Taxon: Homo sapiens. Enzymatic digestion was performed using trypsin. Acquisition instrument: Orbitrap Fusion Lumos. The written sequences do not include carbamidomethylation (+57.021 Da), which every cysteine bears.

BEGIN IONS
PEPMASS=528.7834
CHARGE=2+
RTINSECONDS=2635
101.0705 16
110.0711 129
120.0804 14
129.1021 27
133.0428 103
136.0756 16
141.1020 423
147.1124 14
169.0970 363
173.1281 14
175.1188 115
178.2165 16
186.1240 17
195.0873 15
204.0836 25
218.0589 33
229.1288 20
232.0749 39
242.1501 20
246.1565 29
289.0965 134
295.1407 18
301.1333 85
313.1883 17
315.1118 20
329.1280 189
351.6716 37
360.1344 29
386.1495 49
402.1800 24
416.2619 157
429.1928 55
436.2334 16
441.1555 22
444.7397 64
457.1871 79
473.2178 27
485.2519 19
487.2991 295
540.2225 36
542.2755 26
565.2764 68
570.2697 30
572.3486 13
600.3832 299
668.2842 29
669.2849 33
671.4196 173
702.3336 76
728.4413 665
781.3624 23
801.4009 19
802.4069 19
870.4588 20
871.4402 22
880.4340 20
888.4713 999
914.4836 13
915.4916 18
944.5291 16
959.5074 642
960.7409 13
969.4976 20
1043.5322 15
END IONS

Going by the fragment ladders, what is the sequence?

Precursor m/z = 528.7834, charge = 2+, neutral mass = 1055.552 Da.

The y-ion series, read from the C-terminus, with a start of 19.018 (water plus a proton):
y1 175.1188: +156.1010 = R
y2 246.1565: +71.0377 = A
y4 416.2619: +170.1054 = a gap that could be A + V, or G + L/I
y5 487.2991: +71.0372 = A
y6 600.3832: +113.0841 = L/I
y7 671.4196: +71.0364 = A
y8 728.4413: +57.0217 = G
y9 888.4713: +160.0300 = C(+57.02)
y10 959.5074: +71.0361 = A
From the final y ion to the whole peptide (MH+): 97.05 = P

b ladder, read from the N-terminal end, beginning with a proton (1.007):
b2 169.0970: +168.0897 = a gap that could be A + P
b3 329.1280: +160.0310 = C(+57.02)
b4 386.1495: +57.0215 = G
b5 457.1871: +71.0376 = A
b6 570.2697: +113.0826 = L/I

These steps get as far as PACGALA(170.1054 Da)AR, leaving the gaps open. L = Leu or Ile.

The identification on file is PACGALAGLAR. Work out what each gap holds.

Gap 170.1054 -> GL (170.106)
Whole peptide: calculated 1055.555 Da, measured 1055.552.

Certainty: high
Fragment assignments:
ion	m/z
y9	888.4713
y8	728.4413
y10	959.5074
a2	141.1020
b2	169.0970
y6	600.3832
y5	487.2991
b3	329.1280
y7	671.4196
y4	416.2619
int. ACG	289.0965
y1	175.1188
imm. C(cam)	133.0428
a3	301.1333
b5	457.1871
y9++	444.7397
a5	429.1928
b4	386.1495
int. AC	232.0749
int. CG	218.0589
b6	570.2697
int. ACGA	360.1344
y2	246.1565
a6	542.2755
int. CGAL	402.1800
y9-NH3	871.4402
y2-NH3	229.1288
int. GAL	242.1501
int. GALA	313.1883